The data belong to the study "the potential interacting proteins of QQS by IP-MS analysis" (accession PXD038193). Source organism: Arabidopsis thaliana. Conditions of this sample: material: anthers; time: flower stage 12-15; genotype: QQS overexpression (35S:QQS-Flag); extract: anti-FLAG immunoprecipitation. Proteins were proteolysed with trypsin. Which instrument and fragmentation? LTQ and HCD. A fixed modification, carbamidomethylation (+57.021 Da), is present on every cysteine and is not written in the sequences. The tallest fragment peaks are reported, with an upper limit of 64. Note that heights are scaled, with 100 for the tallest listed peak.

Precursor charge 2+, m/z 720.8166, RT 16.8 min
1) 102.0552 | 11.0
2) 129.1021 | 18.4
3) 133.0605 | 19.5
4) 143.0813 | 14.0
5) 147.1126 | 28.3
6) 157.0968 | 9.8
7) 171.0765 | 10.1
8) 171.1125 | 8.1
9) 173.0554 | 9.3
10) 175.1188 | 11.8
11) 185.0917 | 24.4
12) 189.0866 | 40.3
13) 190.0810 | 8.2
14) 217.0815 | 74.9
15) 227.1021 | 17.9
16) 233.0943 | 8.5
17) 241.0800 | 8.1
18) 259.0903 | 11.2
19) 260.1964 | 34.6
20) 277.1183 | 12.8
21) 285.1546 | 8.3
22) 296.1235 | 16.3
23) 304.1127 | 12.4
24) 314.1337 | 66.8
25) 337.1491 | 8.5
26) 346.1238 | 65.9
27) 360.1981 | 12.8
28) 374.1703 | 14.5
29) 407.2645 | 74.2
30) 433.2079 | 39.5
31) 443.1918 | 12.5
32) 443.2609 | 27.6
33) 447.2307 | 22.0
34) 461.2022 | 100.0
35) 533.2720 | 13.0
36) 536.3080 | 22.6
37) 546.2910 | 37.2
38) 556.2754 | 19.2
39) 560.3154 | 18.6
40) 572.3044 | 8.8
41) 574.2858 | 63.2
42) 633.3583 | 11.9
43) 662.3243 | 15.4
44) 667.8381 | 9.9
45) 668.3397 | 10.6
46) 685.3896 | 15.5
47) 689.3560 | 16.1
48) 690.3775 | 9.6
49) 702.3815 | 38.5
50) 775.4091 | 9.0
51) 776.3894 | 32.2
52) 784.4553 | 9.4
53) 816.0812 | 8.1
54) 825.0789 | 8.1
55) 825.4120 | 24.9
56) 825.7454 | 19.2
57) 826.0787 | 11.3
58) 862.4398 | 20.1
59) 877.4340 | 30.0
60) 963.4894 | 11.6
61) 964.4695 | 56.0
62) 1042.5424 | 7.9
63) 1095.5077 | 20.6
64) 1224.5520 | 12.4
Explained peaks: 175.12 y1 | 360.20 y4 | 447.23 y5 | 560.32 y6 | 689.36 y7 | 776.39 y8 | 877.43 y9 | 964.47 y10 | 1095.51 y11 | 1224.55 y12 | 217.08 b2 | 346.12 b3 | 189.09 a2 | 102.06 imm E
Candidates: {"SEEMSTSELSGGAR": 0.99}
Mass error: -0.8 ppm
Intensity explained: 29%
Cleavages seen: 10 of 13
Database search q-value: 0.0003
Precursor neutral mass: 1439.619 Da
Residues whose order the peaks leave open: S1-E2, G11-A13